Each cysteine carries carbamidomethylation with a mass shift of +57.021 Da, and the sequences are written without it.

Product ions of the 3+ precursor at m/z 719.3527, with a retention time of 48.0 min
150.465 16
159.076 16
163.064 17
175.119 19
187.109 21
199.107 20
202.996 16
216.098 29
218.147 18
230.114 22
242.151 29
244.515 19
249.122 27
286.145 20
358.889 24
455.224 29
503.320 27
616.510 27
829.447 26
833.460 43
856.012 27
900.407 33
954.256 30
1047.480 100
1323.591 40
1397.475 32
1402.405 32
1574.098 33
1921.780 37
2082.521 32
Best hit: SNNDRVDVFFELGCGSVLK (uncertain, 60%)
Precursor neutral mass: 2155.036 Da
Fragment annotation: 1047.480 (b9), 833.460 (y8), 1323.591 (b11), 900.407 (b8), 503.320 (y5)

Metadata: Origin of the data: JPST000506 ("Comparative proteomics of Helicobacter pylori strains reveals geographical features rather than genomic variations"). Recorded for this sample: organism: Helicobacter pylori. The proteins underwent trypsin digestion.